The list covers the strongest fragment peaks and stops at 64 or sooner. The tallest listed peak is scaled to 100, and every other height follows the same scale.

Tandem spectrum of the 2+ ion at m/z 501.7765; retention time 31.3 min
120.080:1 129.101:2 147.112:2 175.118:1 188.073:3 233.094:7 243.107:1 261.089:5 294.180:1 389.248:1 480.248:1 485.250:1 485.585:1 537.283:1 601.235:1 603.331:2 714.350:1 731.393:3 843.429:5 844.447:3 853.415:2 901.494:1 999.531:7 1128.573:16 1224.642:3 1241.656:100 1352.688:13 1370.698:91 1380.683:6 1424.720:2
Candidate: TGLQEVEVK (very likely, 85%)
Mods: none
Calculated mass: 1001.5393 Da
Mass error: -0.9 ppm
Matched intensity: 3%
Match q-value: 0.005
Precursor neutral mass: 1001.538 Da
Order not fixed by the main ion series: G2-L3, E5-V8
Fragment assignments:
129.101	y1-H2O
147.112	y1
603.331	y5
731.393	y6
901.494	y8
Probably co-isolated: MELERPGGNEITR (3+), giving y1 175.118, b2 261.089, y3 389.248, y8 843.429, y9 999.531, y10 1128.573, y11 1241.656, y12 1370.698

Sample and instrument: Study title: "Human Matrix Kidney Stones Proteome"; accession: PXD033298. Species sampled: Homo sapiens. Conditions of this sample: material: kidney matrix stone; clinical group: nephrolithiasis; extract: guanidine HCl/EDTA protein extract, tryptic digest. Proteins were cut into peptides with trypsin. The spectra were recorded on Orbitrap Fusion.